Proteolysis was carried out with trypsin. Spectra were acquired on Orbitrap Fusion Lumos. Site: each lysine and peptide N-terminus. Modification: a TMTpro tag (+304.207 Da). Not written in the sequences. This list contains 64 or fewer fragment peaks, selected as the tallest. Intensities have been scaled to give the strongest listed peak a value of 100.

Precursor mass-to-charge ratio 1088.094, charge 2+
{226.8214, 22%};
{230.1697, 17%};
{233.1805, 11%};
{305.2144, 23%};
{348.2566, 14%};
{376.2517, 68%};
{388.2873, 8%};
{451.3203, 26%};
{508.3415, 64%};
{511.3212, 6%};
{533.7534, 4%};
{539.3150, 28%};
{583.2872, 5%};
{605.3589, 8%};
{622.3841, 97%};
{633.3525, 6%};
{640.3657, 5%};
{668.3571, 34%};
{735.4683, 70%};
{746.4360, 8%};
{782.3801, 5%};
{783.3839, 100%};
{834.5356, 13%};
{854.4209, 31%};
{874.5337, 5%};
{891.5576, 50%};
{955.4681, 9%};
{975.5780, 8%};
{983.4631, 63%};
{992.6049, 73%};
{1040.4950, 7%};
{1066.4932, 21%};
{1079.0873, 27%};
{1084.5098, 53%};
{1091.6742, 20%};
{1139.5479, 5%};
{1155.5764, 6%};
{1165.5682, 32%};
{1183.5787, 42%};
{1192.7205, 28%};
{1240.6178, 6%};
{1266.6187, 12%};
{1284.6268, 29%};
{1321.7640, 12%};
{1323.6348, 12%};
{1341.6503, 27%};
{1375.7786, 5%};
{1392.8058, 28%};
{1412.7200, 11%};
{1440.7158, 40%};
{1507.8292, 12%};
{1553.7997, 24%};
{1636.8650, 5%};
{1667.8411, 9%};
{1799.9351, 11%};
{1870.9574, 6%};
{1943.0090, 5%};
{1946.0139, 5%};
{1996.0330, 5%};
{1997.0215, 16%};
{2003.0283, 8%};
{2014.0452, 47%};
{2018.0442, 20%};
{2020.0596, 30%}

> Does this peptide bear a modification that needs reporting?
Negative.

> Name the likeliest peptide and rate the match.
AYEDAETVTGVINGK
Certainty: firm, 99%
Alternative assignments: -

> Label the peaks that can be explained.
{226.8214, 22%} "none";
{230.1697, 17%} "none";
{233.1805, 11%} "none";
{305.2144, 23%} "tag ion";
{348.2566, 14%} "a1";
{376.2517, 68%} "b1";
{388.2873, 8%} "none";
{451.3203, 26%} "y1";
{508.3415, 64%} "y2";
{511.3212, 6%} "a2";
{533.7534, 4%} "none";
{539.3150, 28%} "b2";
{583.2872, 5%} "none";
{605.3589, 8%} "y3-NH3";
{622.3841, 97%} "y3";
{633.3525, 6%} "none";
{640.3657, 5%} "a3";
{668.3571, 34%} "b3";
{735.4683, 70%} "y4";
{746.4360, 8%} "none";
{782.3801, 5%} "none";
{783.3839, 100%} "b4";
{834.5356, 13%} "y5";
{854.4209, 31%} "b5";
{874.5337, 5%} "y6-NH3";
{891.5576, 50%} "y6";
{955.4681, 9%} "a6";
{975.5780, 8%} "y7-NH3";
{983.4631, 63%} "b6";
{992.6049, 73%} "y7";
{1040.4950, 7%} "none";
{1066.4932, 21%} "b7-H2O";
{1079.0873, 27%} "precursor-H2O²⁺";
{1084.5098, 53%} "b7";
{1091.6742, 20%} "y8";
{1139.5479, 5%} "none";
{1155.5764, 6%} "none";
{1165.5682, 32%} "b8-H2O";
{1183.5787, 42%} "b8";
{1192.7205, 28%} "y9";
{1240.6178, 6%} "none";
{1266.6187, 12%} "b9-H2O";
{1284.6268, 29%} "b9";
{1321.7640, 12%} "y10";
{1323.6348, 12%} "b10-H2O";
{1341.6503, 27%} "b10";
{1375.7786, 5%} "y11-NH3";
{1392.8058, 28%} "y11";
{1412.7200, 11%} "a11";
{1440.7158, 40%} "b11";
{1507.8292, 12%} "y12";
{1553.7997, 24%} "b12";
{1636.8650, 5%} "y13";
{1667.8411, 9%} "b13";
{1799.9351, 11%} "y14";
{1870.9574, 6%} "none";
{1943.0090, 5%} "none";
{1946.0139, 5%} "none";
{1996.0330, 5%} "none";
{1997.0215, 16%} "none";
{2003.0283, 8%} "none";
{2014.0452, 47%} "none";
{2018.0442, 20%} "none";
{2020.0596, 30%} "none"

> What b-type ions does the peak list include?
b1, b2, b3, b4, b5, b6, b7, b8, b9, b10, b11, b12 and b13.

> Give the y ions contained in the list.
y1, y2, y3, y4, y5, y6, y7, y8, y9, y10, y11, y12, y13 and y14.